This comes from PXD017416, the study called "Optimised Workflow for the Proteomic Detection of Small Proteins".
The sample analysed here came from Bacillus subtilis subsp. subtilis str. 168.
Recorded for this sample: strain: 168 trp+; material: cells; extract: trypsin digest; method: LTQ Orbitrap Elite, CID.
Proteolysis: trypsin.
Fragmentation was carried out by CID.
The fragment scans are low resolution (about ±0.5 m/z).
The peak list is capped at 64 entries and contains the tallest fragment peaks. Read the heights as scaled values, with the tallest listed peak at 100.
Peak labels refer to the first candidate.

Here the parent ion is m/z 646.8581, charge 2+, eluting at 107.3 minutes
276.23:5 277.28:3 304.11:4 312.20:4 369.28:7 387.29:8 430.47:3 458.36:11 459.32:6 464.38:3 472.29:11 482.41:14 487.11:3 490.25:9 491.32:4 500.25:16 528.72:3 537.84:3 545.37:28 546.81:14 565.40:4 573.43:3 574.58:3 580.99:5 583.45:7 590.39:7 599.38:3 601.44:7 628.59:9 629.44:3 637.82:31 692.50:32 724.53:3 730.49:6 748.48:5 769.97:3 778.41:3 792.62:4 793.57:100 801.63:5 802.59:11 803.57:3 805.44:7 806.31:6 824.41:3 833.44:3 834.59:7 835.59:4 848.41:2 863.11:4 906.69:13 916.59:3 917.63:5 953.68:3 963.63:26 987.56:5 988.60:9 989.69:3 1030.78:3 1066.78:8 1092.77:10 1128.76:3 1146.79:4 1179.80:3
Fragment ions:
430.47 → y4
545.37 → y5
692.50 → y6
793.57 → y7
906.69 → y8
963.63 → y9
1092.77 → y10
546.81 → y10^2
1179.80 → y11
590.39 → y11^2
387.29 → b4
500.25 → b5
601.44 → b6
748.48 → b7
1146.79 → b11
312.20 → b3-H2O
369.28 → b4-H2O
583.45 → b6-H2O
730.49 → b7-H2O
1128.76 → b11-H2O
472.29 → a5
573.43 → a6
482.41 → b5-H2O or y9^2
637.82 → p-H2O^2
Proposed peptides:
- LSEGITFN(+0.98)GLLK, probability 98%
PTMs: deamidation on N8; Chemical formula: C59H97N13O19; Calculated monoisotopic mass: 1291.7024 Da; Precursor error: -0.6 ppm; Cleavages seen: 9 of 11; Organism: Bacillus subtilis; Observed mass: 1291.702 Da; Residues the ladder does not order: G9-L11